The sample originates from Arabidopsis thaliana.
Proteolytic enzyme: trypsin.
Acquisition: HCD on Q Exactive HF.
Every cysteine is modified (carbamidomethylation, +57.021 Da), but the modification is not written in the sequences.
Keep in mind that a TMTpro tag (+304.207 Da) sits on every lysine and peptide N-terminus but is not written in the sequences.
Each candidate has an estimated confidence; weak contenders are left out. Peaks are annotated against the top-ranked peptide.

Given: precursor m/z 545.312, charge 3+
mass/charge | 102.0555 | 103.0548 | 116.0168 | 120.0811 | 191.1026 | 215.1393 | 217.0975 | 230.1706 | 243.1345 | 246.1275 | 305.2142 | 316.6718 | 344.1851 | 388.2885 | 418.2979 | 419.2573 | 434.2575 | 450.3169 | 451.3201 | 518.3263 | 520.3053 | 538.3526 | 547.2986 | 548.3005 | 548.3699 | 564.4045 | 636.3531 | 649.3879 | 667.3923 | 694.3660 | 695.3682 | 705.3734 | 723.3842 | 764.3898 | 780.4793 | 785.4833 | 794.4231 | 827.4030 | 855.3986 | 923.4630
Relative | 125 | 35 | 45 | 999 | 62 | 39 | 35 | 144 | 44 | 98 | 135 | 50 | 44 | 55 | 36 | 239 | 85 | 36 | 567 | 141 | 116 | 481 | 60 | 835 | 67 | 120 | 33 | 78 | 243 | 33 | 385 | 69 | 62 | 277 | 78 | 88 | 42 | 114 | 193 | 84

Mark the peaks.
* 102.0555 = immonium E
* 120.0811 = immonium F
* 305.2142 = cleaved tag
* 434.2575 = b1
* 451.3201 = y1
* 564.4045 = y2
* 636.3531 = b3
* 705.3734 = b4-H2O
* 723.3842 = b4
* 794.4231 = b5
* 923.4630 = b6

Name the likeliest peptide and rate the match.
ETTSAEFLK
ID confidence: strong, 90%
Probable second peptide in the scan: NEFCLESK (3+), giving y2 538.3526, b2 548.3005, y3 667.3923, b3 695.3682, y4 780.4793, b4 855.3986